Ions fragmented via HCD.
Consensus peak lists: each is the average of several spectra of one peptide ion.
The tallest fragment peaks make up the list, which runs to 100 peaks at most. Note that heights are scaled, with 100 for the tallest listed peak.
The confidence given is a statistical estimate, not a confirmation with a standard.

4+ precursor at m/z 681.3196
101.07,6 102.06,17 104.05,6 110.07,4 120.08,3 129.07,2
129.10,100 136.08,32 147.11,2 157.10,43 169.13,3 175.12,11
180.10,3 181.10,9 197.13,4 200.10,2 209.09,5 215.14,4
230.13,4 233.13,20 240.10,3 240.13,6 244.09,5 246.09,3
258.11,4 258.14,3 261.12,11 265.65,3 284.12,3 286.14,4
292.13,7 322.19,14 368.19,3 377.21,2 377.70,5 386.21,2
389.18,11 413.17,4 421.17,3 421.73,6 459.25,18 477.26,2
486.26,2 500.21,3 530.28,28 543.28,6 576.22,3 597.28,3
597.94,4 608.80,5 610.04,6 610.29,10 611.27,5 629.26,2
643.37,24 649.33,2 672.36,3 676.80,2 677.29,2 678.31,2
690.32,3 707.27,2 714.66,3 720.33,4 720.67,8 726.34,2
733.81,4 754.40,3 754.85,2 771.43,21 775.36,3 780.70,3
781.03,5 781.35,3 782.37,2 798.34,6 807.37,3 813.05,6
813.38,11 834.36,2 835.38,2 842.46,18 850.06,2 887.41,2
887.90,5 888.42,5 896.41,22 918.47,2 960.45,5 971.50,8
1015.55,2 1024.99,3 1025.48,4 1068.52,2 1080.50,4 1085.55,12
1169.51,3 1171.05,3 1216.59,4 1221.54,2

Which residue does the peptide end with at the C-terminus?
That is arginine (R).

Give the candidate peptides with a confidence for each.
GVEPYQEKPGEEYMNEAQLAHFR (prob. 99%)

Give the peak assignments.
a2 = 129.10 | b2 = 157.10 | immonium Y = 136.08 | y4 = 530.28 | y5 = 643.37 | y15^2 = 896.41 | y6 = 771.43 | internal PY-28 = 233.13 | y7 = 842.46 | y3 = 459.25 | immonium E = 102.06 | y2 = 322.19 | internal PYQ = 389.18 | internal PY = 261.12 | y1 = 175.12 | y20^3 isotope = 813.38 | y20^4 isotope = 610.29 | y8 = 971.50 | internal YQ = 292.13 | immonium Q = 101.07 | y20^4 = 610.04 | y7^2 = 421.73 | y20^3 = 813.05 | immonium M = 104.05 | y19^3 isotope = 781.03 | y10^2 = 608.80 | y15-17^2 = 887.90 | internal NE = 244.09 | y6-17^2 = 377.70 | y16^2 = 960.45 | b3 = 286.14 | internal PGEE = 413.17 | internal QE = 258.11 | y3^2 = 230.13 | y18-17^2 = 1080.50 | y10 = 1216.59 | y17^2 isotope = 1025.48 | immonium H = 110.07 | y15^3 = 597.94 | internal PGE = 284.12 | internal YQE = 421.17 | y6-17 = 754.40 | internal MN = 246.09 | immonium F = 120.08 | a3 = 258.14 | y4^2 = 265.65 | y11^2 = 690.32 | internal PGEEY = 576.22 | y19^3 = 780.70 | y17^2 = 1024.99 | internal QE-18 = 240.10 | internal QEK-18 = 368.19 | internal QEK = 386.21 | y8^2 = 486.26 | y8-18^2 = 477.26 | internal AQ = 200.10 | y18^3 = 726.34 | b22^3 = 850.06 | y15-18^2 = 887.41 | y12^2 = 754.85 | internal PGEEYM = 707.27